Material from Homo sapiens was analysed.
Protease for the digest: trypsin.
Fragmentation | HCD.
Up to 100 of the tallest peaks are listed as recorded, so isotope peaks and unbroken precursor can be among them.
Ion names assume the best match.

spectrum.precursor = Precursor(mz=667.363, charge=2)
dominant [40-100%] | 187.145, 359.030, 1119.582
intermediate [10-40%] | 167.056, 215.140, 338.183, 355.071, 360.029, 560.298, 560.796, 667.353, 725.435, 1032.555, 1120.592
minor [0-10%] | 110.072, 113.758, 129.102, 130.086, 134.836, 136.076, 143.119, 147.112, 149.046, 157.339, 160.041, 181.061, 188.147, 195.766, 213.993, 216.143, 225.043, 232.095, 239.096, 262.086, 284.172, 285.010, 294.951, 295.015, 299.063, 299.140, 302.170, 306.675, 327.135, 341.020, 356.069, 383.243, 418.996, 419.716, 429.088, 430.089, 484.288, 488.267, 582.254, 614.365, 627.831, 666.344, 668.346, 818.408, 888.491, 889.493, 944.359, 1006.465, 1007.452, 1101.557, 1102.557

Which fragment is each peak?
110.072 is imm H, 129.102 is y1-H2O, 130.086 is y1-NH3, 136.076 is imm Y, 147.112 is y1, 187.145 is a2, 188.147 is a2 isotope, 215.140 is b2, 216.143 is b2 isotope, 232.095 is int SGS, 284.172 is y2, 302.170 is b3, 338.183 is int TVH, 383.243 is y3, 484.288 is y4, 488.267 is y8^2, 560.298 is y10^2, 560.796 is y10^2 isotope, 725.435 is y6, 888.491 is y7, 889.493 is y7 isotope, 1032.555 is y9, 1101.557 is y10-H2O, 1102.557 is y10-NH3, 1119.582 is y10, 1120.592 is y10 isotope

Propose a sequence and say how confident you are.
TISGSYQLTVHK [high, 99%]

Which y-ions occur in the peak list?
y1, y2, y3, y4, y6, y7, y8, y9 and y10.

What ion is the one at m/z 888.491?
Identity of m/z 888.491: y7 - the last 7 residues (YQLTVHK), charge 1+.

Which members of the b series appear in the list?
b2 and b3.

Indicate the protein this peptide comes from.
Zinc finger protein 30 (ZNF30, P17039), residues 212 to 223.